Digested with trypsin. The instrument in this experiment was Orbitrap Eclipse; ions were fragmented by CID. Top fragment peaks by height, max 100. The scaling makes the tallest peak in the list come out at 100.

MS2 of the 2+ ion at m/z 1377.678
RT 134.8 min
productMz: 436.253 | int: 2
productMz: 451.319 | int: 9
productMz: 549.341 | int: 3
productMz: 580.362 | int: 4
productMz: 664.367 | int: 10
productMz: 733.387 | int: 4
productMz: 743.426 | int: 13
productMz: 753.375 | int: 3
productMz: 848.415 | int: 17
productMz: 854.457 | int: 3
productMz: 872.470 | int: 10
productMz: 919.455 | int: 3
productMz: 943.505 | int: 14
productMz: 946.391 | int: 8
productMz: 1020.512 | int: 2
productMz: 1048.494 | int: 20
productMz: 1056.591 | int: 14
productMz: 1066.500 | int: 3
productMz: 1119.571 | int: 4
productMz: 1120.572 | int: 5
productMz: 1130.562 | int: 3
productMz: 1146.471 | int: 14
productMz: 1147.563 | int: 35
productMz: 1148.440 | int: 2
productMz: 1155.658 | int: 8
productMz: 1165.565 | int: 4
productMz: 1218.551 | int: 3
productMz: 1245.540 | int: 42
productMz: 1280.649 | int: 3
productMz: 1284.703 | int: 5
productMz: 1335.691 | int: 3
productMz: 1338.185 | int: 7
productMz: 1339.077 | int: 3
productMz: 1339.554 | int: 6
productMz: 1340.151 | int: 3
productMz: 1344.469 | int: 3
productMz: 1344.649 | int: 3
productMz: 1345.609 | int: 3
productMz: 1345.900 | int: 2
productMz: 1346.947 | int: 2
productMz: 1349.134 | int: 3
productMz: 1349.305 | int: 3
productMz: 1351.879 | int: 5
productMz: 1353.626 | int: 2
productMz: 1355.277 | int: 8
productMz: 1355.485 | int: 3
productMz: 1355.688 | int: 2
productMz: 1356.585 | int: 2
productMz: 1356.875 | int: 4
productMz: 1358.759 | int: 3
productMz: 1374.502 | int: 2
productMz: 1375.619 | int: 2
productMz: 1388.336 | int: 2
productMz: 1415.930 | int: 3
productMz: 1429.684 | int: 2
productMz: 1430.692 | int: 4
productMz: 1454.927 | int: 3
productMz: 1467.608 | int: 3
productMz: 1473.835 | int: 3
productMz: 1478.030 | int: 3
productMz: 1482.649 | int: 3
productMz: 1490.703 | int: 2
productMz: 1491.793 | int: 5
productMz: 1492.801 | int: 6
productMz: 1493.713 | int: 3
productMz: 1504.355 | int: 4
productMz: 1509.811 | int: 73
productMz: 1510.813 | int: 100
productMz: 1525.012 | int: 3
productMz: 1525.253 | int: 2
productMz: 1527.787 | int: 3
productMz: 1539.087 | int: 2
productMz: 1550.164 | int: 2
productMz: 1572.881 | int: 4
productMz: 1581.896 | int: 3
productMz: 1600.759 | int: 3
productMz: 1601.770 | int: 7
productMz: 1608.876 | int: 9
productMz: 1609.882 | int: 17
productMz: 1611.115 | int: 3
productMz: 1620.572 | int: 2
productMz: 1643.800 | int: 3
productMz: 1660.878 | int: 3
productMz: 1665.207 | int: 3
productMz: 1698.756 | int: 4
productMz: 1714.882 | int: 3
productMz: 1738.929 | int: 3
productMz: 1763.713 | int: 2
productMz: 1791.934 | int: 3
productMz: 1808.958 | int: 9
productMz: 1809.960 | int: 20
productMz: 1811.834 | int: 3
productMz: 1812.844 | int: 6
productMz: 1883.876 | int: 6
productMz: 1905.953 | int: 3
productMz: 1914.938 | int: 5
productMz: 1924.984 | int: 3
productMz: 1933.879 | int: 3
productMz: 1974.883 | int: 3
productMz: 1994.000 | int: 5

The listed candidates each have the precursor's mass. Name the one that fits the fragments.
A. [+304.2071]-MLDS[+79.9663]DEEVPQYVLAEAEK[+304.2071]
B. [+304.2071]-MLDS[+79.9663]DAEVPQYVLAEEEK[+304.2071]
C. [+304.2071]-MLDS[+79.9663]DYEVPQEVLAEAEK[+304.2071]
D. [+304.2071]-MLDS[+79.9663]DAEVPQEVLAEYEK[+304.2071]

D, which is [+304.2071]-MLDS[+79.9663]DAEVPQEVLAEYEK[+304.2071]. How many b and y ions does each candidate match? 8 for A, 12 for B, 8 for C and 19 for D.

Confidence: confident, 99%
What each peak is: {"y1": 451.319, "y2": 580.362, "y3": 743.426, "y4": 872.470, "y5": 943.505, "y6": 1056.591, "y7": 1155.658, "y8": 1284.703, "y10": 1509.811, "y11": 1608.876, "y13": 1808.958, "b1": 436.253, "b2": 549.341, "b3": 664.367, "b5": 946.391, "b7": 1146.471, "b8": 1245.540, "b12": 1698.756, "b13": 1811.834, "y4-H2O": 854.457, "y10-H2O": 1491.793, "y13-NH3": 1791.934, "b4-H3PO4": 733.387, "b5-H3PO4": 848.415, "b6-H3PO4": 919.455, "b7-H3PO4": 1048.494, "b8-H3PO4": 1147.563, "y10-H2O iso1": 1492.801, "y10 iso1": 1510.813, "y11 iso1": 1609.882, "y13 iso1": 1809.960, "b13 iso1": 1812.844}